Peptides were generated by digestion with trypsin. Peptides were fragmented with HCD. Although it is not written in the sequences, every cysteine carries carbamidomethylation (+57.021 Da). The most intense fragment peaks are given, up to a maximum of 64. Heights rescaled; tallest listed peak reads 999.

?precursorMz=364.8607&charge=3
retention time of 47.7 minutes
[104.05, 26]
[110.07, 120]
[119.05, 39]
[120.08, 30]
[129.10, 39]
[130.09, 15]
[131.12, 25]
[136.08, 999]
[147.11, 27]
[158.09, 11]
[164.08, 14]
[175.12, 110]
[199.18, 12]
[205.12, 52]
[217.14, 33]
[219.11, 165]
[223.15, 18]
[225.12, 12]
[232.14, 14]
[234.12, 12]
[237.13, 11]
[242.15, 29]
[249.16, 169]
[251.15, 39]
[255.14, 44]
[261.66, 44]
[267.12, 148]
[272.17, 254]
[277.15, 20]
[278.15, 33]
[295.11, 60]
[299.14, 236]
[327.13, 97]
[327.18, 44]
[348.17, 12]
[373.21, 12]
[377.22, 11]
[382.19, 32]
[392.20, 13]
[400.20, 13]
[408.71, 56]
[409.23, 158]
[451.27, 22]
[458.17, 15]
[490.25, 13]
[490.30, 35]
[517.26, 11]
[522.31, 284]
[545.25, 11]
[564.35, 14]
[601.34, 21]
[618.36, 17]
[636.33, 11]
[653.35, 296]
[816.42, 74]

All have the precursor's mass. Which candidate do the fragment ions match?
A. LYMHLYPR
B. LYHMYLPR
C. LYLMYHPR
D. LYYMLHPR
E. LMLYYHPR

Pick D, LYYMLHPR. Matched b and y ions: 7 for A, 7 for B, 8 for C, 12 for D and 5 for E.

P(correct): 99%
Fragment ions:
- y1, 175.12
- y2, 272.17
- y3, 409.23
- y3^2, 205.12
- y4, 522.31
- y4^2, 261.66
- y5, 653.35
- y5^2, 327.18
- y6, 816.42
- y6^2, 408.71
- y7^2, 490.25
- b2, 277.15
- y1-17, 158.09
- y2-17, 255.14
- y3-17, 392.20
- y5-17, 636.33
- y6-17^2, 400.20
- a2, 249.16
- internal LH-28, 223.15
- internal LH, 251.15
- internal YM-28, 267.12
- internal YM, 295.11
- internal YY-28, 299.14
- internal YY, 327.13
- internal MLH, 382.19
- internal YYM, 458.17
- internal YMLH, 545.25
- immonium M, 104.05
- immonium H, 110.07
- immonium Y, 136.08